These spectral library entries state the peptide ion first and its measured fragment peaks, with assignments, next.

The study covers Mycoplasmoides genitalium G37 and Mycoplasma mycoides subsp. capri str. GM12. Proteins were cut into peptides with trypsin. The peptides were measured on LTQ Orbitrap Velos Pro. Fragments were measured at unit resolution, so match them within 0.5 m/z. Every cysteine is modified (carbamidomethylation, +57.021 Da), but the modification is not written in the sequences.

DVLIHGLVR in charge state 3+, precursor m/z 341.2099
186.8 <11>,
187.0 <102>,
187.1 <103> [a2],
187.2 <51>,
195.0 <10>,
211.9 <12>,
212.0 <16>,
215.0 <97>,
215.1 <113> [b2],
215.2 <68>,
215.3 <10>,
270.1 <11>,
324.1 <28>,
324.2 <36>,
324.9 <51>,
325.0 <65>,
328.2 <23> [b3],
404.0 <17>,
404.6 <81> [y7++],
404.7 <30>,
423.2 <12>,
444.3 <16> [y4],
444.3 <15>,
455.2 <10>,
558.7 <68>,
581.2 <30>,
581.3 <37> [y5],
597.3 <16>,
597.4 <18>,
597.5 <13>,
625.2 <23>,
625.3 <24>,
642.7 <61>,
645.3 <53>,
645.5 <34>,
647.5 <30>,
649.2 <43>,
682.0 <11>,
694.2 <50>,
694.3 <90> [y6],
694.5 <71>,
751.2 <10>,
783.0 <18>,
783.3 <30>,
807.2 <218>,
807.3 <748>,
807.5 <1000> [y7],
807.7 <571>,
807.8 <132>,
808.0 <74>,
887.3 <11>,
906.5 <11> [y8],
916.5 <12>,
967.0 <45>,
967.3 <58>,
972.5 <37>,
1173.8 <30>,
1174.3 <28>,
1789.8 <20>
ID confidence: good, 90%